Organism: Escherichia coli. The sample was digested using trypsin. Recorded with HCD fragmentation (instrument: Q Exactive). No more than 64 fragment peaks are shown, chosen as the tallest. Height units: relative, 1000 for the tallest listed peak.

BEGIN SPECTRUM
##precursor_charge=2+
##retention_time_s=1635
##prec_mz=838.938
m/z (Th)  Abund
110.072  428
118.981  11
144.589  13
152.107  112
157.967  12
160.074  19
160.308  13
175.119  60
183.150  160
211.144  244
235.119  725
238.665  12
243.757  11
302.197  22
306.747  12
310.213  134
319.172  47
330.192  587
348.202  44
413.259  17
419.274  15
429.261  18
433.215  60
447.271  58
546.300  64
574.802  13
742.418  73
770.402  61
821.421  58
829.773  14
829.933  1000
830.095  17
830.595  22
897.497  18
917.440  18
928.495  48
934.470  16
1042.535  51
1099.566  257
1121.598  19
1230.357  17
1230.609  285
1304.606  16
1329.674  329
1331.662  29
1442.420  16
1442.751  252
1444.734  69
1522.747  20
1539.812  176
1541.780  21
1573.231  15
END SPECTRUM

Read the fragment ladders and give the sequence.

Precursor m/z 838.938 at 2+ works out to 1675.861 Da neutral mass.

Reading the y ions from the C-terminus, with water plus a proton (19.018) as the start:
y1 175.119: +156.101 = R
y3 319.172: +144.053 = a gap that may be G + S (this step gives no order)
y4 433.215: +114.043 = N
y5 546.300: +113.085 = L/I
y(n) 742.418: +196.118 = a gap that may be P + V (this step gives no order)
y(n) 928.495: +186.077 = W
y(n) 1042.535: +114.040 = N
y(n) 1099.566: +57.031 = G
y(n) 1230.609: +131.043 = M
y(n) 1329.674: +99.065 = V
y(n) 1442.751: +113.077 = L/I
y(n) 1539.812: +97.061 = P
From the last y ion to the whole peptide (MH+): 137.06 = H

From a start of one proton (1.007), the b ions read from the N-terminal end:
b2 235.119: +234.112 = a gap that may be A + Y, or F + S, or H + P (this step gives no order)
b3 348.202: +113.083 = L/I
b4 447.271: +99.069 = V

So far the sequence reads HPLVMGNW[gap 196.118]LN[gap 144.053]R, with masses in place of the unread parts. Leu and Ile weigh the same, so both are written L.

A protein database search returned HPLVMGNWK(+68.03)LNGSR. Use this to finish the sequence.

The gap of 196.118 is K(+68.03), calculated 196.121.
The gap of 144.053 is GS, calculated 144.053.
Total: 1675.862 Da calculated, 1675.861 Da from the precursor.

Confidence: confident
Fragment matches:
175.12  y1
319.17  y3
433.22  y4
546.30  y5
742.42  y6
928.50  y7
1042.54  y8
1099.57  y9
1230.61  y10
1329.67  y11
1442.75  y12
1539.81  y13
770.40  y13²⁺
235.12  b2
348.20  b3
447.27  b4
330.19  b3-H2O
429.26  b4-H2O
917.44  b8-H2O
419.27  a4
829.93  parent-H2O²⁺
183.15  int. PL-CO
211.14  int. PL
310.21  int. K(+68.03)L
110.07  H immonium